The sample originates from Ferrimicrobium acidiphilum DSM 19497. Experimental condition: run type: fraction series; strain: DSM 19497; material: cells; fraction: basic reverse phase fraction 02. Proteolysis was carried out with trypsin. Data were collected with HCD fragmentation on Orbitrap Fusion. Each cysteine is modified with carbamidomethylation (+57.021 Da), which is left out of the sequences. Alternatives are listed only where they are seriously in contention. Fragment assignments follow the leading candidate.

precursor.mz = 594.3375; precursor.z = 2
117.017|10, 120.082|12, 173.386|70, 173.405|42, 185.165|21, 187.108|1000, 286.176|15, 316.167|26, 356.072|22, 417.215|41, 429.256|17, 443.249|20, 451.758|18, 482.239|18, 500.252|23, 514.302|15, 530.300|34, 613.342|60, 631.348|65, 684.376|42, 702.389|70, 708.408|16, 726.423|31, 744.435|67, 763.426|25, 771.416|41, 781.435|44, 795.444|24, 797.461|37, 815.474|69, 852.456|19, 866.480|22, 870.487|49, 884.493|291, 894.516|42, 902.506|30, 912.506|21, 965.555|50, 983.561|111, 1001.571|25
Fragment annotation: imm(F) (120.082), y2 (187.108), y3 (286.176), int. PFA (316.167), int. PFAT (417.215), b4 (429.256), b5 (530.300), b6-H2O (613.342), b6 (631.348), b7-H2O (726.423), b7 (744.435), b8-H2O (797.461), b8 (815.474), b9-H2O (884.493), b9 (902.506), b10-H2O (983.561), b10 (1001.571)
Leading candidate: LPFATTLASVPA
Confidence: 0.99
Modified residues: none
Elemental formula: C56H90N12O16
Calculated mass: 1186.6598 Da
Protein match: Cell shape-determining protein MreC (mreC, A0A0D8FXX3)
Residues: 109-120